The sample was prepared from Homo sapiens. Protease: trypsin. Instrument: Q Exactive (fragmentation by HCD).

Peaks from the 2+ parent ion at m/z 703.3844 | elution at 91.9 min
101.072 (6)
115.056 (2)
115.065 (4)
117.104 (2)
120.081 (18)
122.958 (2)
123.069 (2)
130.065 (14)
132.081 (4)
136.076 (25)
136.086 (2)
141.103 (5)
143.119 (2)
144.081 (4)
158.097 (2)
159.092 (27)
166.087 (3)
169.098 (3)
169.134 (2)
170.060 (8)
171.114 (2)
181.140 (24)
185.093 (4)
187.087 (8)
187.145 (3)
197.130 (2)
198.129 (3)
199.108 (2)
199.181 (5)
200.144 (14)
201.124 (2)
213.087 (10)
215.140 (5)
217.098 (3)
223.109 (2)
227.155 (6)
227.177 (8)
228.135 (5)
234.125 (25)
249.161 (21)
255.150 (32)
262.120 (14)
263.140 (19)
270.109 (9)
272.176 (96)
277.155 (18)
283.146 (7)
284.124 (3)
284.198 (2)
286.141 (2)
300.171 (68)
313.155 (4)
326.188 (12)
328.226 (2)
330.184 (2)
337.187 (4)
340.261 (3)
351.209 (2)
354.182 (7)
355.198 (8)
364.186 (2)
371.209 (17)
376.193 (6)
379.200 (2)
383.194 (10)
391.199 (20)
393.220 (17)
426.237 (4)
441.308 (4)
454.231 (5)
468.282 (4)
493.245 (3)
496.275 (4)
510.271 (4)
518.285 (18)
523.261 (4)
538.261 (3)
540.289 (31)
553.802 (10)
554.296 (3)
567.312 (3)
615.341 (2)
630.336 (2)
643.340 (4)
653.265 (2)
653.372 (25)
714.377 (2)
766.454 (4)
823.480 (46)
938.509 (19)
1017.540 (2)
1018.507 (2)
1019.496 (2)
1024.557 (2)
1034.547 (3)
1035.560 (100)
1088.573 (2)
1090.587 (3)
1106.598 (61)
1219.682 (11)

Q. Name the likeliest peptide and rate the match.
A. {"WLAPDGLIFPDR[Label:13C(6)]": "99%"}

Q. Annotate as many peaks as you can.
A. 120.081 [imm F] | 141.103 [internal AP-CO] | 143.119 [internal GL-CO] | 159.092 [imm W] | 169.098 [internal AP] | 171.114 [internal GL] | 181.140 [y(1)] | 185.093 [internal PD-CO] | 199.181 [internal LI-CO] | 213.087 [internal PD] | 227.177 [internal LI] | 270.109 [internal PDG] | 272.176 [a(2)] | 284.124 [internal APD] | 284.198 [internal GLI] | 286.141 [internal DGL] | 300.171 [b(2)] | 371.209 [b(3)] | 376.193 [y(3)-NH3] | 383.194 [internal PDGL] | 393.220 [y(3)] | 496.275 [internal PDGLI] | 518.285 [y(9)^2+] | 523.261 [y(4)-NH3] | 540.289 [y(4)] | 553.802 [y(10)^2+] | 653.372 [y(5)] | 766.454 [y(6)] | 823.480 [y(7)] | 938.509 [y(8)] | 1017.540 [y(9)-H2O] | 1035.560 [y(9)] | 1106.598 [y(10)] | 1219.682 [y(11)]

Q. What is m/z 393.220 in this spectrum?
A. Assignment for m/z 393.220: y(3), i.e. the last 3 residues (PDR), charge 1+.

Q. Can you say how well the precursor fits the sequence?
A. The expected m/z is 703.3821, making the error +3.2 ppm.

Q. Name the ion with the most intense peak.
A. For m/z 1035.560, the assignment is y(9): the last 9 residues (PDGLIFPDR), charge 1+.